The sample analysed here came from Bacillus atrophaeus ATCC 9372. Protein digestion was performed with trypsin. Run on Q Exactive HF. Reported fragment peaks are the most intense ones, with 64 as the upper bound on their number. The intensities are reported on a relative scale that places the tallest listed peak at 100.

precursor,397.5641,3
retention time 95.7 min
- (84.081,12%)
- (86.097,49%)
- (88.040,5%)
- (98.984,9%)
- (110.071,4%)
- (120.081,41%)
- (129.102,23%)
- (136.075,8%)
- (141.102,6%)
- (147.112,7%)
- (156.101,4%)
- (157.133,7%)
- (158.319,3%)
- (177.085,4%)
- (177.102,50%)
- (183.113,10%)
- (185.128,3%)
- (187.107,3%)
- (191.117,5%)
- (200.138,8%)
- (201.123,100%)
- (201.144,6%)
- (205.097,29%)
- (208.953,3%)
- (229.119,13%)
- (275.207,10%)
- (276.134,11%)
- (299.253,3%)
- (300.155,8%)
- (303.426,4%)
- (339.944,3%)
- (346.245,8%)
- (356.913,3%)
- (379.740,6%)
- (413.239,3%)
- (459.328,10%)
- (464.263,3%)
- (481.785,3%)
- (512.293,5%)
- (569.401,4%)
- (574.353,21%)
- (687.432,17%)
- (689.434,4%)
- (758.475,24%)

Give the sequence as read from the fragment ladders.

The precursor has m/z 397.5641 and charge 3+, which gives a neutral mass of 1189.670 Da.

y series read C-terminus first; origin at water plus a proton (19.018):
y1 147.112: +128.094 = K
y2 275.207: +128.095 = K
y3 346.245: +71.038 = A
y4 459.328: +113.083 = L/I
y5 574.353: +115.025 = D
y6 687.432: +113.079 = L/I
y7 758.475: +71.043 = A
Last y -> MH+ (whole peptide): 432.20 = unidentified residues

What the steps support is <432.20>ALDLAKK; they leave the rest open. L stands for leucine or isoleucine, which have the same mass.

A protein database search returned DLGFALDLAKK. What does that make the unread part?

DLGF accounts for the 432.20 gap (calc. 432.201).
Whole peptide: calculated 1189.671 Da, measured 1189.670.

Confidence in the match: near certain
Annotation:
y1 +K	147.112
y2 +K	275.207
y3 +A	346.245
y4 +L	459.328
y5 +D	574.353
y6 +L	687.432
y7 +A	758.475
y7++	379.740
y9++ +GF	481.785
b2 +DL	229.119
y1-H2O	129.102
a1	88.040
a2	201.123
internal AL-CO	157.133
internal GF-CO	177.102
internal AL	185.128
internal AK	200.138
internal GF	205.097
internal GFA	276.134
internal ALD	300.155
internal ALDL	413.239
imm(K-NH3)	84.081
imm(L/I)	86.097
imm(F)	120.081